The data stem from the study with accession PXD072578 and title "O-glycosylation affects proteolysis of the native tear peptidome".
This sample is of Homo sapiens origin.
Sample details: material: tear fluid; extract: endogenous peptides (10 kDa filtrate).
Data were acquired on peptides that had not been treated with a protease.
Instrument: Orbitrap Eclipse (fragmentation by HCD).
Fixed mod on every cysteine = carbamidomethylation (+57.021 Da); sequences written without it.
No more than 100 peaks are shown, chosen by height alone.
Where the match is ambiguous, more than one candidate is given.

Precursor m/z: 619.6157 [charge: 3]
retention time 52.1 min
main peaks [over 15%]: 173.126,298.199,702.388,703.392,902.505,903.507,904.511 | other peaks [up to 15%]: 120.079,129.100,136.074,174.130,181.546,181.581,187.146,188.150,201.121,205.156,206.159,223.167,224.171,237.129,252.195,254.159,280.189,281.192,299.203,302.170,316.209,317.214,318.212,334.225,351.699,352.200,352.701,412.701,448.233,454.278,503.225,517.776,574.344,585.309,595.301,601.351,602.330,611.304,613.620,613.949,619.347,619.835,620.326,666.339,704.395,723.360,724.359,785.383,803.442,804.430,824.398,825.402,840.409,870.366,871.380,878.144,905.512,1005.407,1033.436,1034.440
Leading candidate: SNERYYGYTGAFRCL - very likely
Modifications: only the fixed ones
Chemical formula: C82H117N23O25S
Calculated mass: 1855.8312 Da
Share of listed intensity explained: 10%
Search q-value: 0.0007
Fragment ions: 120.079 (immonium F) | 136.074 (immonium Y) | 448.233 (y3+) | 595.301 (y4+) | 666.339 (y5+) | 723.360 (y6+) | 724.359 (y6+ M+1) | 870.366 (b7+) | 1033.436 (b8+) | 1034.440 (b8+ M+1)